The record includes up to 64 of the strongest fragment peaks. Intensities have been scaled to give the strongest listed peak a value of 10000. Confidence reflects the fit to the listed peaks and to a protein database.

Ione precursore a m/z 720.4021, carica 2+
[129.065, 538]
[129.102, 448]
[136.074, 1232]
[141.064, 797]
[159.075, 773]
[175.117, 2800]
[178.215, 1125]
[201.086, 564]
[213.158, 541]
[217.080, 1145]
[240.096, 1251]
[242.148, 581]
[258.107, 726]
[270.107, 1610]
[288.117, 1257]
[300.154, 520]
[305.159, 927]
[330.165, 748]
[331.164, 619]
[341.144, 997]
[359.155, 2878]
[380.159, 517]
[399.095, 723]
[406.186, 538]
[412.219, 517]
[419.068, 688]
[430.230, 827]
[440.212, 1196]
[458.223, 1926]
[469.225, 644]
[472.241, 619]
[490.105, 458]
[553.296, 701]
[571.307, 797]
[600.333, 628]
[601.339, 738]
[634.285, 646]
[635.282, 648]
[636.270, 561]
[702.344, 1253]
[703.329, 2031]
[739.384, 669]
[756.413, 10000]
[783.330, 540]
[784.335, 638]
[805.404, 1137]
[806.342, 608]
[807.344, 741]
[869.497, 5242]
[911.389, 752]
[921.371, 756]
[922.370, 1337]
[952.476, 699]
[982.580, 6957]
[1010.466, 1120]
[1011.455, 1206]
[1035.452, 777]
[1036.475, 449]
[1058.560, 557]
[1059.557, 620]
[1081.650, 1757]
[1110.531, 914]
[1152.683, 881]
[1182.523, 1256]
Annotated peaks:
136.074,imm. Y
141.064,b2-H2O+
159.075,b2+
175.117,y1+
201.086,internal EA
213.158,internal VI
270.107,b3-H2O+
288.117,b3+
300.154,internal EAV
341.144,b4-H2O+
359.155,b4+
430.230,a5+
440.212,b5-H2O+
458.223,b5+
553.296,b6-H2O+
571.307,b6+
739.384,y6-NH3+
756.413,y6+
869.497,y7+
982.580,y8+
1081.650,y9+
1152.683,y10+
Match: GTEAVIIPYALHR
Match probability: 0.99
Mods: none | Chemical formula: C66H106N18O18 | Calculated monoisotopic mass: 1438.7932 Da | Precursor error: -2.5 ppm | Bonds covered: 7 of 12 | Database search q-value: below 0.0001 | Species: Homo sapiens | Neutral mass: 1438.790 Da | Stretches of unproven order: G1-T2, P8-H12

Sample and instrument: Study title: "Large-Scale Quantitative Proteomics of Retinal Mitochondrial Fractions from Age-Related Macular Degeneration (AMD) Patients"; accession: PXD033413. The sample was prepared from Homo sapiens. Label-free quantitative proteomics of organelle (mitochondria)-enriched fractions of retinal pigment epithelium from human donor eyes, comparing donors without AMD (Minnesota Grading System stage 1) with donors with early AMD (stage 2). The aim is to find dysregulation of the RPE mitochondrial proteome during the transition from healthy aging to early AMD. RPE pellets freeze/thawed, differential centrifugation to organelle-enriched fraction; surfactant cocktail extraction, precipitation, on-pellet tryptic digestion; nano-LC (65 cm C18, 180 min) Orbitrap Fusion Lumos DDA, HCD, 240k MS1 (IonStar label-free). Experimental condition: material: retinal pigment epithelium, organelle-enriched fraction; clinical group: early AMD (Minnesota Grading System stage 2). Enzyme: trypsin. Tandem mass spectra were obtained on Orbitrap Fusion Lumos.